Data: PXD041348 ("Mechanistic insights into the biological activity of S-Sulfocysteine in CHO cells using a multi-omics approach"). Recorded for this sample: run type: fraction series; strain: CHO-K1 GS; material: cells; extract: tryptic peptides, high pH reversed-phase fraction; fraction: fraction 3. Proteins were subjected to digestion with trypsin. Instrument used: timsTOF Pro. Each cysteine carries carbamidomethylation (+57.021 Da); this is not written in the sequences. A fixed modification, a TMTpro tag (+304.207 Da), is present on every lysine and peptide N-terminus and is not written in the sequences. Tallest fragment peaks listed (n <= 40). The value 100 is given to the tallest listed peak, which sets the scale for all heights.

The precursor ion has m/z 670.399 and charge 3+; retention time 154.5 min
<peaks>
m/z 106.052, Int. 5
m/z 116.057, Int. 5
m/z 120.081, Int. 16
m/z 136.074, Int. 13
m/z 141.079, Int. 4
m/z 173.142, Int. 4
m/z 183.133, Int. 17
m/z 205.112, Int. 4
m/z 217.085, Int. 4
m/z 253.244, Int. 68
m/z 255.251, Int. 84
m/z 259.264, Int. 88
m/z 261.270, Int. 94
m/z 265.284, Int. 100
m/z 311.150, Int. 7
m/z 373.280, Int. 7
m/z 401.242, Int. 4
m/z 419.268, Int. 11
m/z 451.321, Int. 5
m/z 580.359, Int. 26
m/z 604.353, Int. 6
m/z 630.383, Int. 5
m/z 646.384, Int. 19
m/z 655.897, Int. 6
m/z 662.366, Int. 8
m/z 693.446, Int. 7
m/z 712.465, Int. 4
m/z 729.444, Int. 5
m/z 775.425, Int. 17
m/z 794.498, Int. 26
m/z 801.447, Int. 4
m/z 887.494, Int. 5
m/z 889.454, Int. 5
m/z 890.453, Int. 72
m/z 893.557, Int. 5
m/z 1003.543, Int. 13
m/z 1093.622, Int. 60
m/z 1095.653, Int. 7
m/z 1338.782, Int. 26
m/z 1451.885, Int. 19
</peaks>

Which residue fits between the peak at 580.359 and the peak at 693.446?
A residue mass of 113.084, that of leucine or isoleucine (L/I), matches the observed gap of 113.087.

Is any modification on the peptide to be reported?
The answer is no.

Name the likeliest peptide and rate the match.
NQVEDLLVTLEK, 99%

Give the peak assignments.
451.321 -> y1, 580.359 -> y2, 646.384 -> b3, 693.446 -> y3, 775.425 -> b4, 794.498 -> y4, 890.453 -> b5, 893.557 -> y5, 1003.543 -> b6

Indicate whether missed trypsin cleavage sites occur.
There are none.